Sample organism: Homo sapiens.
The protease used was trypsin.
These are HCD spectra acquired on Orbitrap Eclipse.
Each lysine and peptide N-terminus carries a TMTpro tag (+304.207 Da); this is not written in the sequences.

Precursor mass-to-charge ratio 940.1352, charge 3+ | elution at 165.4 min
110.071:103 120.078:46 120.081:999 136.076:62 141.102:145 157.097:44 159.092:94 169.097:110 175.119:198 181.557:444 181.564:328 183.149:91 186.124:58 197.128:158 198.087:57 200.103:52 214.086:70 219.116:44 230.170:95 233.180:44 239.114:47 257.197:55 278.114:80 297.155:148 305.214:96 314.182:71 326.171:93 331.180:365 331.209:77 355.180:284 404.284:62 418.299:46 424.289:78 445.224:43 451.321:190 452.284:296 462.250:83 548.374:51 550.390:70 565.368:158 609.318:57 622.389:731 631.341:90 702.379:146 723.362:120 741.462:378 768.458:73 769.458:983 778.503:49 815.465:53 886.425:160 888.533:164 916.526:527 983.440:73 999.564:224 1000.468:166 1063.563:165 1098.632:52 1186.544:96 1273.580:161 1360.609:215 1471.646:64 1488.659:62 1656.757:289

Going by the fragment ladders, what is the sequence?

The precursor appears at m/z 940.1352 with charge 3+; its neutral mass is 2817.384 Da.

Start at 19.018 (water plus a proton) and follow the y series from the C-terminus:
y1 175.119: +156.101 = R
y ion 331.209: +156.090 = a gap that may be R, or G + V (this step gives no order)
y ion 462.250: +131.041 = M
y ion 609.318: +147.068 = F
y ion 723.362: +114.044 = N
y ion 886.425: +163.063 = Y
y ion 1000.468: +114.043 = N
y ion 1186.544: +186.076 = W
y ion 1273.580: +87.036 = S
y ion 1360.609: +87.029 = S
y ion 1488.659: +128.050 = Q
y ion 1656.757: +168.098 = a gap that may be A + P (this step gives no order)
Last y ion to MH+: 1161.63 = an unassigned stretch

b series from the N-terminal end, starting value H+ (1.007):
b1 452.284: +451.277 = F with the terminal +304.21
b2 565.368: +113.084 = L/I
b3 622.389: +57.021 = G
b4 769.458: +147.069 = F
b5 916.526: +147.068 = F
b6 1063.563: +147.037 = M(+15.99)

Between the cleavages of b 1063.563 and y 1656.757, by the precursor mass: 99.08 = V

Result: FLGFFM[Oxidation]V[168.098 Da]QSSWNYNFM[156.090 Da]R, incomplete where a mass is shown. Leu and Ile weigh the same, so both are written L.

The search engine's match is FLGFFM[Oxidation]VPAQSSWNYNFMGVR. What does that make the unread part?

PA weighs 168.090, for the gap of 168.098.
GV weighs 156.090, for the gap of 156.090.
Total: 2817.373 Da calculated, 2817.384 Da from the precursor.

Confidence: 99%
Annotation: immonium F = 120.081; immonium Y = 136.076; int PA-CO = 141.102; int GV = 157.097; immonium W = 159.092; int PA = 169.097; y1 = 175.119; int VP = 197.128; int AQ = 200.103; int NY = 278.114; int PAQ = 297.155; whole tag = 305.214; y3-NH3 = 314.182; y3 = 331.209; a1 = 424.289; y4-NH3 = 445.224; b1 = 452.284; y4 = 462.250; b2 = 565.368; y5 = 609.318; b3 = 622.389; y6 = 723.362; a4 = 741.462; b4 = 769.458; y7 = 886.425; a5 = 888.533; b5 = 916.526; y8-NH3 = 983.440; b6-CH4SO = 999.564; y8 = 1000.468; b6 = 1063.563; b7-CH4SO = 1098.632; y9 = 1186.544; y10 = 1273.580; y11 = 1360.609; y12-NH3 = 1471.646; y12 = 1488.659; y14 = 1656.757